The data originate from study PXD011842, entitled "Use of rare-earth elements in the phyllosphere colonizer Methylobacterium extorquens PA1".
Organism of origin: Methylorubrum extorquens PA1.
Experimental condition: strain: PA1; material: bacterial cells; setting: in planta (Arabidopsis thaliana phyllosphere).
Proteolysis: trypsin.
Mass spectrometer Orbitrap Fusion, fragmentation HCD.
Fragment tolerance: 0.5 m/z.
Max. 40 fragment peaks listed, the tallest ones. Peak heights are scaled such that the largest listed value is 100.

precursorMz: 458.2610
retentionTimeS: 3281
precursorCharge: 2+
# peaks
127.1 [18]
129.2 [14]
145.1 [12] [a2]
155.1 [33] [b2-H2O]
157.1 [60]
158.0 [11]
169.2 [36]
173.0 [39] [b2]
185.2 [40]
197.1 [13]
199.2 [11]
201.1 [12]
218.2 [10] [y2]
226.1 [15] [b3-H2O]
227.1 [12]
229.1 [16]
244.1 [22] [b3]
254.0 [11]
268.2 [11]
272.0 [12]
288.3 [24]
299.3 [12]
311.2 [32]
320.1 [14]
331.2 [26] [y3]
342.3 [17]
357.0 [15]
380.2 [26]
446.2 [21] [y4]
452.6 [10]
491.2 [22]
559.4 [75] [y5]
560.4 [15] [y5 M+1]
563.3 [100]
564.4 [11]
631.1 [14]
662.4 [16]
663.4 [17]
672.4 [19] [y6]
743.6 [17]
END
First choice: GDAILDLAK
Estimated probability: 99%
Other contenders: none
PTMs: none | Chemical formula: C40H70N10O14 | Calculated monoisotopic mass: 914.5073 Da | Error: +0.2 ppm | Backbone bonds with an ion: 6 of 8 | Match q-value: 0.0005 | Protein's organism: Methylorubrum extorquens | Measured neutral mass: 914.507 Da | Residues whose order the peaks leave open: G1-D2, A8-K9